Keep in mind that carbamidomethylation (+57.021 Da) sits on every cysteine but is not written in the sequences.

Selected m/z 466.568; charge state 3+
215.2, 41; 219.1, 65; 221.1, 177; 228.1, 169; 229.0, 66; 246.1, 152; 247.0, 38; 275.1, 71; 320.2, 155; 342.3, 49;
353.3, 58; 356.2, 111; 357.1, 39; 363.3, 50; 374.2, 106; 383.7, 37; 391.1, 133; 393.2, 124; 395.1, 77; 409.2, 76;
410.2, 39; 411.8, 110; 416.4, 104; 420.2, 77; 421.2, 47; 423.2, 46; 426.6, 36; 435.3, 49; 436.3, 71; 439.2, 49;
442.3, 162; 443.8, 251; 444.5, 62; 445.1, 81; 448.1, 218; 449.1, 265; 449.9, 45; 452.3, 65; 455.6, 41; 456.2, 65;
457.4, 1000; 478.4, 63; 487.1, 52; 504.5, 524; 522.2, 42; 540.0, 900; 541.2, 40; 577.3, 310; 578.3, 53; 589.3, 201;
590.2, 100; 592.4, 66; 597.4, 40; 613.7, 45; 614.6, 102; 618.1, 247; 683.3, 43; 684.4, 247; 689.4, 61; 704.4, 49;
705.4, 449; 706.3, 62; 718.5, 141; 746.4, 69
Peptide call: YGVAGQGPAVHDAR
How sure: 99%
Next best: nothing close
Chemical formula: C60H92N20O19; Theoretical neutral mass: 1396.6848 Da; Matched intensity: 35%; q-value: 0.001; Termini: one end was not made by the enzyme
Labelled peaks:
ion	m/z
b2	221.1
y2-H2O	228.1
y2	246.1
b3	320.2
b4	391.1
y8++	411.8
b5	448.1
y10++	504.5
y11++	540.0
y12++	589.3
y5	597.4
y13++	618.1

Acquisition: Species sampled: Myxococcus xanthus DK 1622. Conditions of this sample: strain: DK1622; material: colony cells from interaction zone; medium: CTT agar (1.5%); pairing: wild type with wild type (non-boundary); genotype: wild type. Peptides were produced with trypsin as the protease. The instrument was LTQ Orbitrap Velos, and the fragmentation method was CID. MS2 resolution: low (0.5 m/z tolerance).